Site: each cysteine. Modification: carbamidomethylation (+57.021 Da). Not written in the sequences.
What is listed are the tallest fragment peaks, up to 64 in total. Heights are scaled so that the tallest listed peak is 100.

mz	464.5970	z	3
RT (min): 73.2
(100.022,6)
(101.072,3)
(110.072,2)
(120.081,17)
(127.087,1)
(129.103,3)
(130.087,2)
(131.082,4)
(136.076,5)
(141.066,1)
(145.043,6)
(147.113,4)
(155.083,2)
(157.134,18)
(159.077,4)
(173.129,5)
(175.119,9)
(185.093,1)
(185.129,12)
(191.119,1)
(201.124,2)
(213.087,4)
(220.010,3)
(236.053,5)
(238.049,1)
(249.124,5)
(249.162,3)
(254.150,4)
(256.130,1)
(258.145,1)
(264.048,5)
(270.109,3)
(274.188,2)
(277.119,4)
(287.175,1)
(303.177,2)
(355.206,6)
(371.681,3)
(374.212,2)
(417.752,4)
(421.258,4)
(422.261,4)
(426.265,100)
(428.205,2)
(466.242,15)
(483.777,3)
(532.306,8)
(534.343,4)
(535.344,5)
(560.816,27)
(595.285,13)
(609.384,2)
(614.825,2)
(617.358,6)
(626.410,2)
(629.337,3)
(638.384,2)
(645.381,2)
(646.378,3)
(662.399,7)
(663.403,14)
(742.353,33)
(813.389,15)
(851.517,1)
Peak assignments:
175.119	y1
274.188	y2
626.410	y5
851.517	y8
426.265	y8++
483.777	y9++
532.306	y10++
560.816	y11++
374.212	y11+++
617.358	y12++
159.077	b2
609.384	y5-NH3
417.752	y8-NH3++
141.066	b2-H2O
254.150	b3-H2O
131.082	a2
127.087	internal-GP-CO
155.083	internal-GP
173.129	internal-SL-CO
185.093	internal-PD-CO
201.124	internal-SL
213.087	internal-PD
258.145	internal-SLG
270.109	internal-GPD
Interpretation: ASLGPDPGAPVRVR
Confidence: 99%
PTMs: none | Mass error: +0.8 ppm | From protein: Nondiscriminating glutamyl-tRNA synthetase EARS2, mitochondrial (Ears2, Q9CXJ1) | Location: 27-40 | Neutral mass: 1390.769 Da

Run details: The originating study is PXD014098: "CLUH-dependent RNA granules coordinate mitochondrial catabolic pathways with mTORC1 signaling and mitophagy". The biological material was derived from Mus musculus. The study asks how the mRNA-binding protein CLUH organises mitochondrial metabolism in liver cells in response to nutrients. Label-free proteomics compared primary hepatocytes from liver-specific Cluh knockout mice and wild-type littermates, under basal glucose-rich medium and after 2 h of HBSS starvation. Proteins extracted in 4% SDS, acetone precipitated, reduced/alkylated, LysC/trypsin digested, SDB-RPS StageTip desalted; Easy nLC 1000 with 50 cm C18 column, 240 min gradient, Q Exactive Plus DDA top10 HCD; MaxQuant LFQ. Experimental condition: material: primary hepatocytes; genotype: liver-specific Cluh knockout. Digestion was done with trypsin. Fragmentation by HCD.